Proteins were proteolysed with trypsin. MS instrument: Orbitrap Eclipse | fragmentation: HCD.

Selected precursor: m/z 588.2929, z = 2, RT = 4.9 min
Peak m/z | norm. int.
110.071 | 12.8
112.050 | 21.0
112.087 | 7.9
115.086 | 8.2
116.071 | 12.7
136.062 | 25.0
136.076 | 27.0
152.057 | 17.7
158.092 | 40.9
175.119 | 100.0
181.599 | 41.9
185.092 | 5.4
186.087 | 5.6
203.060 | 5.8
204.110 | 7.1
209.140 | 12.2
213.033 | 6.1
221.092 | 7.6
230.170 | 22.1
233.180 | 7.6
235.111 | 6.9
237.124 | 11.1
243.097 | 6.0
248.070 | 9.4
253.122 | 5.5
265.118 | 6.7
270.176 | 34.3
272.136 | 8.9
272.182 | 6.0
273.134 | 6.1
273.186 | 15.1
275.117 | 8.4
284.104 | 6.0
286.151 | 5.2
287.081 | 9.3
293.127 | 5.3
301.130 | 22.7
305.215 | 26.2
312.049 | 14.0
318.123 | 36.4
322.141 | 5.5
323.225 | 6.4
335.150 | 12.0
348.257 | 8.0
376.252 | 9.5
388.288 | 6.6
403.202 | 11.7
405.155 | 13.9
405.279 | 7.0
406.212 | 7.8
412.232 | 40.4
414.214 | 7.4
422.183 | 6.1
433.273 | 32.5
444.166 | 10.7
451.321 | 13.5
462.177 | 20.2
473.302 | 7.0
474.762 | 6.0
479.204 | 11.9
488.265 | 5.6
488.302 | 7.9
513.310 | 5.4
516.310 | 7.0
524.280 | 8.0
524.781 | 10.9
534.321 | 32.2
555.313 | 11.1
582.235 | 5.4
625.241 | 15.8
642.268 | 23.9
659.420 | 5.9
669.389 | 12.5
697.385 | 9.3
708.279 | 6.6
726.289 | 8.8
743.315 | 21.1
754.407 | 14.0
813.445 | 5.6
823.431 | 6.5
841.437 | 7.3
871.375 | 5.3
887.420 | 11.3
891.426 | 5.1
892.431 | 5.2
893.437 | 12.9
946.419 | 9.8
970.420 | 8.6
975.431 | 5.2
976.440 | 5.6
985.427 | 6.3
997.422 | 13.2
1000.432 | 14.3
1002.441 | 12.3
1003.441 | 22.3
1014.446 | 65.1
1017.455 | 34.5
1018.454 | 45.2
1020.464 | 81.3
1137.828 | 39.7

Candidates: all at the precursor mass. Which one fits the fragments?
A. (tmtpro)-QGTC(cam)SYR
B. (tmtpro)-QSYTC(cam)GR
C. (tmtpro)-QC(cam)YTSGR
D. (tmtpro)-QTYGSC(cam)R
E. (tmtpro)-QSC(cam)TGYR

Candidate D. The number of matched b and y ions is 4 for A, 3 for B, 3 for C, 11 for D and 3 for E.

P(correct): 99%
Fragment matches: imm R-NH3 112.087; imm Y 136.076; y1-NH3 158.092; y1 175.119; tag ion 305.215; y2-NH3 318.123; internal-TYG 322.141; y2 335.150; y3-NH3 405.155; a1 405.279; y3 422.183; b1 433.273; y4-NH3 462.177; y4 479.204; b2-H2O 516.310; b2 534.321; y5-NH3 625.241; y5 642.268; a3 669.389; b3 697.385; y6-NH3 726.289; y6 743.315; b4 754.407; a5 813.445; b5-H2O 823.431; b5 841.437